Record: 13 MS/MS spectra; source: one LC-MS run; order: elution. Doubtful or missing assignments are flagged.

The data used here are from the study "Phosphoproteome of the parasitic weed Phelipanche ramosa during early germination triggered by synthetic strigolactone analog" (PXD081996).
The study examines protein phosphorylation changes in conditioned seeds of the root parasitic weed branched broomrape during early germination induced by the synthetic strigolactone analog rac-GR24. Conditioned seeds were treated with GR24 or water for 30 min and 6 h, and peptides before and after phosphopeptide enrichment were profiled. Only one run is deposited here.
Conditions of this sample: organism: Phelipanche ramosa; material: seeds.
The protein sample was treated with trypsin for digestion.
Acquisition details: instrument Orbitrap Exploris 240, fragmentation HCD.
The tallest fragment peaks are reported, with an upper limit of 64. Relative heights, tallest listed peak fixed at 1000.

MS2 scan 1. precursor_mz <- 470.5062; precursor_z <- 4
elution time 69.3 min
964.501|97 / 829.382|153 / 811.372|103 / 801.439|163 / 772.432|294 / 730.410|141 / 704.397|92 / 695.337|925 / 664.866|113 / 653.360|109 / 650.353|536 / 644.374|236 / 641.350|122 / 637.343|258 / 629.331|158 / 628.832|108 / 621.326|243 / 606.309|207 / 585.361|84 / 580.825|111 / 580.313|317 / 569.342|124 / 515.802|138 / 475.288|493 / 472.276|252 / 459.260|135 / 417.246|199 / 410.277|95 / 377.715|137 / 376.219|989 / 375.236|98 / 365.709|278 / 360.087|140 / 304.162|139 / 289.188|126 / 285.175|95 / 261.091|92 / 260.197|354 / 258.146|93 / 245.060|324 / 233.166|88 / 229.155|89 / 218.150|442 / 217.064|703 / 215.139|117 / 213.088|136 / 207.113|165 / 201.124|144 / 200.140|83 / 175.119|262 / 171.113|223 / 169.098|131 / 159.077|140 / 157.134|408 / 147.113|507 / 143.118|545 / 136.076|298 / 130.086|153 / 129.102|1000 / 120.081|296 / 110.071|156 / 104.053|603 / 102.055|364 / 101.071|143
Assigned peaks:
- y1 +K, 147.113
- y2 +A, 218.150
- y3 +A, 289.188
- y4 +S, 376.219
- y5 +V, 475.288
- b5, 621.326
- b8++ +KPA, 459.260
- b9++ +L, 515.802
- b11++ +Q(deam)N, 637.343
- y1-H2O, 129.102
- y1-NH3, 130.086
- y2-H2O, 200.140
- y2-NH3, 201.124
- b11-NH3++, 628.832
- internal-VSA, 258.146
- internal-KPAL, 410.277
- imm. E, 102.055
- imm. M, 104.053
- imm. Y, 136.076
- b11-NH3++ isotope, 629.331
Candidate: KYTEVKPALQ(deam)NMVSAAK [0.50]; KYTEVKPALQN(deam)MVSAAK [0.40]

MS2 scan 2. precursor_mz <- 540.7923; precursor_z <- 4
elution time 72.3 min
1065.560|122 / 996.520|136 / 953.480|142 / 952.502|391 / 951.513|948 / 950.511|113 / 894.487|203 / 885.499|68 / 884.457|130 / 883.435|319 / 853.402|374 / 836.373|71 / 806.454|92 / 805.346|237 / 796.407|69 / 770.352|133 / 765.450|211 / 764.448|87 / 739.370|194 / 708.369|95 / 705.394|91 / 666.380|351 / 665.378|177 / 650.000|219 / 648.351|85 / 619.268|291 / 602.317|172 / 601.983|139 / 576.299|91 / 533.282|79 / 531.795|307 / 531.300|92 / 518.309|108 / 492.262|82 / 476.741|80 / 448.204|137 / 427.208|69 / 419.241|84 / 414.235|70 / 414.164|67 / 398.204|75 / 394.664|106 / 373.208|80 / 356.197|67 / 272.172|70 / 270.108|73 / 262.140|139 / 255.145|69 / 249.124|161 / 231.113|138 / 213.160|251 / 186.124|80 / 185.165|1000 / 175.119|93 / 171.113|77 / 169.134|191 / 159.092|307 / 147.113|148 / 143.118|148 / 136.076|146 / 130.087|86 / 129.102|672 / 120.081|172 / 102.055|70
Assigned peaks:
- y1 +K, 147.113
- y2 +D, 262.140
- y4 +GE, 448.204
- y5 +K, 576.299
- y6 +Y, 739.370
- y7 +N, 853.402
- y7++, 427.208
- y8++ +V, 476.741
- y9 +I, 1065.560
- y9++, 533.282
- y16+++, 601.983
- y1-H2O, 129.102
- y1-NH3, 130.087
- y7-NH3, 836.373
- imm. E, 102.055
- imm. Y, 136.076
- y16+++ isotope, 602.317
Candidate: VTPGPGDKPMIIVNYKGEDK selected as M+2 [0.90]
Monoisotopic mass: 2157.1140 Da | Share of listed intensity explained: 25% | Cleavages seen: 9 of 19

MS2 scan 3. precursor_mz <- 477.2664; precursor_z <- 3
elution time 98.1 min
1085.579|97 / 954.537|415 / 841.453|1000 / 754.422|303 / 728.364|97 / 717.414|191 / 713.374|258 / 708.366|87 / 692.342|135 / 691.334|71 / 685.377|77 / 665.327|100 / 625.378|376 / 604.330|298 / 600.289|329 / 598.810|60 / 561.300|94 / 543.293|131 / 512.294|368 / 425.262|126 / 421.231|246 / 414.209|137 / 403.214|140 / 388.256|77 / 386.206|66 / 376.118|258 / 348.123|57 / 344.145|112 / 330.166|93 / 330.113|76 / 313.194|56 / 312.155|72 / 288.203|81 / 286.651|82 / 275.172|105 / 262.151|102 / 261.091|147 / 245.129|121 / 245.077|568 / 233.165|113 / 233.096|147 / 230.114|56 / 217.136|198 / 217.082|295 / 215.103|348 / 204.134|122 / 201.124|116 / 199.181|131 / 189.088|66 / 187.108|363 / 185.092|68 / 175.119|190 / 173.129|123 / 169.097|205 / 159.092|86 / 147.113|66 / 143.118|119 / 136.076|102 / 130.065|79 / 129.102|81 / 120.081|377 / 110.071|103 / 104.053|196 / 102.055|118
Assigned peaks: nothing assigned
Candidate: unidentified

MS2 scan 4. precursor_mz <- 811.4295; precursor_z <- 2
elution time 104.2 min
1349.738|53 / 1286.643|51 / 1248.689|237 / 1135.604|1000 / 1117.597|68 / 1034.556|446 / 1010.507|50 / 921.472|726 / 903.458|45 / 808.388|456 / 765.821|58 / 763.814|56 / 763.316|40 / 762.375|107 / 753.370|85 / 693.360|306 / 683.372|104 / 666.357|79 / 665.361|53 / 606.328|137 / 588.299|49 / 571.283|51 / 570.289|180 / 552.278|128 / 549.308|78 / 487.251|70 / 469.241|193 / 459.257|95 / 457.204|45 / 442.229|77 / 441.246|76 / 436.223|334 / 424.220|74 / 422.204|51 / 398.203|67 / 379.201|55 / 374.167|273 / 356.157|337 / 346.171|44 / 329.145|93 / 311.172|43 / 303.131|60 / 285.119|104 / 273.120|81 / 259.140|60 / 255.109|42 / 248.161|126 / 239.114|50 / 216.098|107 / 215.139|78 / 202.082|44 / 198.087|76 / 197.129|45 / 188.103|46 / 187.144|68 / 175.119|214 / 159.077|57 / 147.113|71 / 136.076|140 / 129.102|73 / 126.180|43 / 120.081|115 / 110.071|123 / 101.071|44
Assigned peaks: nothing assigned
Candidate: no reliable match

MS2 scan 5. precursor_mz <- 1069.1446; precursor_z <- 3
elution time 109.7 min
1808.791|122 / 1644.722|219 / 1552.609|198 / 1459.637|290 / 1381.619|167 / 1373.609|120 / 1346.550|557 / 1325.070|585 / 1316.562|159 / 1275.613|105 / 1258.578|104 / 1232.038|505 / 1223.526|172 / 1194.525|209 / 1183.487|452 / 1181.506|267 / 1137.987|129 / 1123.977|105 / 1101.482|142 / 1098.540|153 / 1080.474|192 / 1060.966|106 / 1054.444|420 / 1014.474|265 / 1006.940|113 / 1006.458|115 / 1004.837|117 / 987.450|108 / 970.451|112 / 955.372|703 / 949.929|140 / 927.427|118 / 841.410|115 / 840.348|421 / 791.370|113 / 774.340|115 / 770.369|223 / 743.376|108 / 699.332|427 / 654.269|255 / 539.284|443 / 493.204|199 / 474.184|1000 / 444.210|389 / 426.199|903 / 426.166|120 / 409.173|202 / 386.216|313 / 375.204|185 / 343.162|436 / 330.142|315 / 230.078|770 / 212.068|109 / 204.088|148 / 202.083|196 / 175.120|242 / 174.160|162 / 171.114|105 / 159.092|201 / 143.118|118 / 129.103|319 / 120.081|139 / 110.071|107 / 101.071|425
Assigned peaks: nothing assigned
Candidate: no peptide assigned

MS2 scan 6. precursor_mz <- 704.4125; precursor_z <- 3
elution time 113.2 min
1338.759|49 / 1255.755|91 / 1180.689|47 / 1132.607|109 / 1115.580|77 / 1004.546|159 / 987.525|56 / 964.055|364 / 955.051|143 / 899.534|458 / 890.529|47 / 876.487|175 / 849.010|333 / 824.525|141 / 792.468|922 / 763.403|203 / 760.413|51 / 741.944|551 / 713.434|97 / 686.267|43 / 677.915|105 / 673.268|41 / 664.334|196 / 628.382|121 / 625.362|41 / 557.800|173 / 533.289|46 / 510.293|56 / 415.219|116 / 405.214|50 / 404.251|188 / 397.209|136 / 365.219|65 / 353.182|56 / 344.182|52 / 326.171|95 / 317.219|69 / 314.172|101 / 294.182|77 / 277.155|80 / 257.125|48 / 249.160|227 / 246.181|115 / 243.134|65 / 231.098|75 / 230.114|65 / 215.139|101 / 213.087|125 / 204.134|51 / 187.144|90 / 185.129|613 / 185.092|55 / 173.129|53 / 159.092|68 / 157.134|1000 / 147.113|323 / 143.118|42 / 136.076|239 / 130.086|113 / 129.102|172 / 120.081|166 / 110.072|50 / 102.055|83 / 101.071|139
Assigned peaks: nothing assigned
Candidate: no reliable match

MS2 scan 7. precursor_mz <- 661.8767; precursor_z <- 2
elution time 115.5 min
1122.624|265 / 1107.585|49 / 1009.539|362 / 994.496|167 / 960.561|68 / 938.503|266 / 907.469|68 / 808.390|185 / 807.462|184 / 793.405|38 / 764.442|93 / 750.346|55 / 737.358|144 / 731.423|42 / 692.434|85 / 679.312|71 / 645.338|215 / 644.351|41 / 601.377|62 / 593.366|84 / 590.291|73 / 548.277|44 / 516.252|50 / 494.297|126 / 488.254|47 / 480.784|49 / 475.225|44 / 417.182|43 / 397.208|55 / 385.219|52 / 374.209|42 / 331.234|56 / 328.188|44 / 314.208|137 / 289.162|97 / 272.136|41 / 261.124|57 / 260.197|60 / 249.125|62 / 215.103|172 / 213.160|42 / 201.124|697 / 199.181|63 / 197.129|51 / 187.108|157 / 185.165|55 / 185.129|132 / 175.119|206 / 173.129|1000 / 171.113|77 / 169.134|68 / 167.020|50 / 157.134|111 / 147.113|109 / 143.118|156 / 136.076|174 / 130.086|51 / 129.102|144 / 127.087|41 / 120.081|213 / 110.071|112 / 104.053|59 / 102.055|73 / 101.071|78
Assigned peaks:
- y1 +K, 147.113
- y2 +L, 260.197
- y3 +A, 331.234
- y4 +Y, 494.297
- y5 +V, 593.366
- y6 +V, 692.434
- y7 +D, 807.462
- y8 +M, 938.503
- y9 +A, 1009.539
- y10 +L, 1122.624
- b2 +TV, 201.124
- b3 +L, 314.208
- y1-H2O, 129.102
- y1-NH3, 130.086
- a2, 173.129
- internal-LA-CO, 157.134
- internal-LA, 185.129
- internal-VL-CO, 185.165
- internal-DV-CO, 187.108
- internal-VL, 213.160
- internal-DV, 215.103
- internal-AMDV, 417.182
- imm. M, 104.053
- imm. Y, 136.076
Candidate: TVLAMDVVYALK [0.75]; none of these [0.25]

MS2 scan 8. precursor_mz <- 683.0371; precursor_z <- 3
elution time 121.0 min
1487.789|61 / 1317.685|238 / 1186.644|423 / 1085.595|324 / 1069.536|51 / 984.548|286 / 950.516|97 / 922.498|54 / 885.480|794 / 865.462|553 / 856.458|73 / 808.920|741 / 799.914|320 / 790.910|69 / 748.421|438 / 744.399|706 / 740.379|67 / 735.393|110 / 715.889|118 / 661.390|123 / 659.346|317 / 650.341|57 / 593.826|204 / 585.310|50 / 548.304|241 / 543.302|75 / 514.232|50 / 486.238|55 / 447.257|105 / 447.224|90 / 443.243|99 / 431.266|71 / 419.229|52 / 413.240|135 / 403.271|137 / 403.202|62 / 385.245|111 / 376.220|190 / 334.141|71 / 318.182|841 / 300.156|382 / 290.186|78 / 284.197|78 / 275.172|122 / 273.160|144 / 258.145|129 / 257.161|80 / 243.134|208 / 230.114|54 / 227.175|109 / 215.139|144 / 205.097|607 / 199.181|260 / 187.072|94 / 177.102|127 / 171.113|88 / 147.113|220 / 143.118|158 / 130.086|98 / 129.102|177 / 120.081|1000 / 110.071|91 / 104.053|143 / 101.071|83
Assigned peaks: nothing assigned
Candidate: no confident match

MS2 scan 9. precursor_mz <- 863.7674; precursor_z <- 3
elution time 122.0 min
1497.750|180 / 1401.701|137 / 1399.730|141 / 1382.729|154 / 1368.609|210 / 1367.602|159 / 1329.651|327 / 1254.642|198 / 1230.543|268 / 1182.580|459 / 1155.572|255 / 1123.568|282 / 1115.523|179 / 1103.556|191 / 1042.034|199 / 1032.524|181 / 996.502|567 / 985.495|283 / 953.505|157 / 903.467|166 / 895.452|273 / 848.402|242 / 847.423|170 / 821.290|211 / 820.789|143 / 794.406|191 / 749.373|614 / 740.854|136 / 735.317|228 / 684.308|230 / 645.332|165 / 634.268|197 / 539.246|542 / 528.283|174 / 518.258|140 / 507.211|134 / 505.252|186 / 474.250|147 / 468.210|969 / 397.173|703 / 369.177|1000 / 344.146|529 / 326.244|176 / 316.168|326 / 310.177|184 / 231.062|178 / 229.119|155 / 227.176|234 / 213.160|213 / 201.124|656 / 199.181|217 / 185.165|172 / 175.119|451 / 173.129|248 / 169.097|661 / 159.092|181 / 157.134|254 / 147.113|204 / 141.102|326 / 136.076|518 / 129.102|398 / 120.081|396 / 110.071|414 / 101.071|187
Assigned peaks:
- y1 +K, 147.113
- y6, 634.268
- y7 +T, 735.317
- y8 +L, 848.402
- y10 +AI, 1032.524
- y11 +A, 1103.556
- b2 +SI, 201.124
- y1-H2O, 129.102
- a2, 173.129
- imm. Q, 101.071
- imm. Y, 136.076
Candidate: SINPDEAVAYGAAVQAAILTGEGDEK [0.85]; none of these [0.15]
Monoisotopic mass: 2588.2606 Da | Share of listed intensity explained: 17% | Cleavages seen: 7 of 25

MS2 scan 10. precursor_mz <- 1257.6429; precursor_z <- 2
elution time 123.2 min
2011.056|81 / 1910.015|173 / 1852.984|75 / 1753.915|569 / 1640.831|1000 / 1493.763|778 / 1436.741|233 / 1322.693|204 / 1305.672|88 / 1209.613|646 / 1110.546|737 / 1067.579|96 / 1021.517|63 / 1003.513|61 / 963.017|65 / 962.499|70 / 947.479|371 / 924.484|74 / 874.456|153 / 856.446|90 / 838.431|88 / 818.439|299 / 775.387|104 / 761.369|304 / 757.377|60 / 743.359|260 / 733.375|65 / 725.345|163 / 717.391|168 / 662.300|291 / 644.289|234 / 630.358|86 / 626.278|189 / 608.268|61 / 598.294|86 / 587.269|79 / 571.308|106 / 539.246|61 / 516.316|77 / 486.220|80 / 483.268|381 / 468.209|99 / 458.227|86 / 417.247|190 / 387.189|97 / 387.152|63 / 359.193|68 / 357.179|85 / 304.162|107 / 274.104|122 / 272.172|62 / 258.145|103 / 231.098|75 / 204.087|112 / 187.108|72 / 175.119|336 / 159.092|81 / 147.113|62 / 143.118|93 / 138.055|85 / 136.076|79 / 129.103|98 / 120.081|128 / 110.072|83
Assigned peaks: nothing assigned
Candidate: not identified

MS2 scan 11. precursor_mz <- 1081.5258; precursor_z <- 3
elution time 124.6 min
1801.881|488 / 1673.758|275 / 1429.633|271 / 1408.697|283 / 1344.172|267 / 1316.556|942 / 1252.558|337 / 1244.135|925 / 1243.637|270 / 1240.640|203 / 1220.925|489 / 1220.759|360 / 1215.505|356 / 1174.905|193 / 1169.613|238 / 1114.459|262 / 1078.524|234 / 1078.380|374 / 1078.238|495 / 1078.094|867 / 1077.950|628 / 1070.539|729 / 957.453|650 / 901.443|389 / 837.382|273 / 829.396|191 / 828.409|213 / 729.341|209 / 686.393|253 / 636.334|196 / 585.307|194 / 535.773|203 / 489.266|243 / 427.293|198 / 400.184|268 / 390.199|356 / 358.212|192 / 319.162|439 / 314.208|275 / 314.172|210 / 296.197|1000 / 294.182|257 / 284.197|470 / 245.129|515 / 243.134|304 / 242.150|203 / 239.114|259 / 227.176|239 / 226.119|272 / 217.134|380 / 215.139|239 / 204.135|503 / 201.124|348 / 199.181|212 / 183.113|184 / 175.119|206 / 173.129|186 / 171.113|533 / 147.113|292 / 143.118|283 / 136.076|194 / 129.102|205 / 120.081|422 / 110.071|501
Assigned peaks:
- y1 +K, 147.113
- y2 +F, 294.182
- y8, 1114.459
- y9 +T, 1215.505
- y10 +T, 1316.556
- y11 +I, 1429.633
- y13 +PF, 1673.758
- y13++, 837.382
- b2 +VA, 171.113
- b3 +L, 284.197
- b7, 729.341
- b8 +V, 828.409
- b9 +E, 957.453
- b10 +L, 1070.539
- b11 +V, 1169.613
- b12 +A, 1240.640
- y1-H2O, 129.102
- y10-CH4SO, 1252.558
- a2, 143.118
- internal-PFI, 358.212
- internal-AVND, 400.184
- imm. F, 120.081
- imm. Y, 136.076
Candidate: VALQSDDVELVAVNDPFITTDYM(ox)TYMFK selected as M+1 [0.65]; VALQSDDVELVAVNDPFITTDYMTYM(ox)FK selected as M+1 [0.20]; none of these [0.15]
The fragments leave the site open.

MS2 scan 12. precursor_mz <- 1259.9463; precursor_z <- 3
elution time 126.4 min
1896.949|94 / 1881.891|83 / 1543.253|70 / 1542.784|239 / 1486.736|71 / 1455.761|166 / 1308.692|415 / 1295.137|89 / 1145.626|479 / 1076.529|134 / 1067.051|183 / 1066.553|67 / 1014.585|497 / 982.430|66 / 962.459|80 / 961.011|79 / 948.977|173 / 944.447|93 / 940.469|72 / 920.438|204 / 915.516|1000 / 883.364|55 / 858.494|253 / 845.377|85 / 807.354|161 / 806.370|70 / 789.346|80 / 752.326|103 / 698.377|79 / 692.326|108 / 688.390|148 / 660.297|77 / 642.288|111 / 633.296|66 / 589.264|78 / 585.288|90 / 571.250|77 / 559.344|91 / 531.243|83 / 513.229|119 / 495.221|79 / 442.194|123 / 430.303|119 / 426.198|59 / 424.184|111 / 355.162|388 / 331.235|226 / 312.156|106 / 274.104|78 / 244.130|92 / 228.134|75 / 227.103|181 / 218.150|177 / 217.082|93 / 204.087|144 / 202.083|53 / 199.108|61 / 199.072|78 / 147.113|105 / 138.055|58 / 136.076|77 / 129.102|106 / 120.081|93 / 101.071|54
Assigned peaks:
- y1 +K, 147.113
- y2 +A, 218.150
- y3 +I, 331.235
- y4 +V, 430.303
- y5 +E, 559.344
- y6 +E, 688.390
- y8 +GI, 858.494
- y9 +G, 915.516
- y10 +V, 1014.585
- y11 +M, 1145.626
- y12 +Y, 1308.692
- y13 +F, 1455.761
- y14 +S, 1542.784
- y17 +PEQ, 1896.949
- y17++, 948.977
- y27++, 1486.736
- b5, 531.243
- b7 +FQ, 806.370
- b9 +GV, 962.459
- b17, 1881.891
- y1-H2O, 129.102
- y17-NH3++, 940.469
- b3-H2O, 312.156
- b4-H2O, 426.198
- b5-H2O, 513.229
- b6-H2O, 660.297
- b7-NH3, 789.346
- b8-H2O, 845.377
- b9-H2O, 944.447
- internal-PE-CO, 199.108
- internal-NS, 202.083
- internal-PE, 227.103
- internal-GGI, 228.134
- internal-PEQ, 355.162
- internal-PEQS, 442.194
- internal-PEQSF, 589.264
- internal-PEQSFY, 752.326
- imm. Q, 101.071
- imm. F, 120.081
- imm. Y, 136.076
Candidate: E(me)SVNSFQGVLDGKYDDLPEQSFYMVGGIEEVIAK [0.40]; none of these [0.60]

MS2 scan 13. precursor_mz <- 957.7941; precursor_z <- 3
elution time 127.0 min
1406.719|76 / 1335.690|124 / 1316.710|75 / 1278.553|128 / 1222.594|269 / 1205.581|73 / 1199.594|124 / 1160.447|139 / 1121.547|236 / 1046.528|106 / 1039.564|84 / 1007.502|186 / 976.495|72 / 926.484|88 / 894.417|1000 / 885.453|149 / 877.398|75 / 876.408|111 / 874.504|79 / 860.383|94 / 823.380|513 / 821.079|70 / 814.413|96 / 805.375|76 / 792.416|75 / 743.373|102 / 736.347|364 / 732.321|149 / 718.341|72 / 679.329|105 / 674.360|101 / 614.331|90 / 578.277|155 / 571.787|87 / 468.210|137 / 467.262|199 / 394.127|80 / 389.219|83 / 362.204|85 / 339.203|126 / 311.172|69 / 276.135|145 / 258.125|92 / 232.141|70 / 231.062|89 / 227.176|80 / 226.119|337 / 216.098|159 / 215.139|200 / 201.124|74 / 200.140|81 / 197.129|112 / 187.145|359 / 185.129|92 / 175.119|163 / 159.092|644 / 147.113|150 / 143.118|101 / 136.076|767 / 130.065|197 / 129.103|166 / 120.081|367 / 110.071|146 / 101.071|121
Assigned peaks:
- y1 +K, 147.113
- y3 +NT, 362.204
- y5 +SE, 578.277
- y6 +T, 679.329
- y7 +G, 736.347
- y8 +S, 823.380
- y9 +A, 894.417
- y10 +I, 1007.502
- y11 +N, 1121.547
- y12 +T, 1222.594
- y13 +L, 1335.690
- y14 +A, 1406.719
- b2 +DD, 231.062
- b3 +Y, 394.127
- b6 +PQL, 732.321
- b7 +Q, 860.383
- b11, 1278.553
- y1-H2O, 129.103
- y7-H2O, 718.341
- y8-H2O, 805.375
- y9-H2O, 876.408
- y9-NH3, 877.398
- y12-NH3, 1205.581
- internal-AL, 185.129
- internal-LT-CO, 187.145
- internal-LT-H2O, 197.129
- internal-LT, 215.139
- internal-TN, 216.098
- internal-PQ, 226.119
- internal-AW, 258.125
- internal-QF, 276.135
- internal-PQL, 339.203
- internal-LQF, 389.219
- internal-PQLQ, 467.262
- internal-PQLQF, 614.331
- internal-PQLQFE, 743.373
- imm. Q, 101.071
- imm. F, 120.081
- imm. Y, 136.076
- imm. W, 159.092
Candidate: DDYPQLQFEAAWALTNIASGTSENTK selected as M+1 [0.99]
Monoisotopic mass: 2869.3406 Da | Share of listed intensity explained: 77% | Cleavages seen: 17 of 25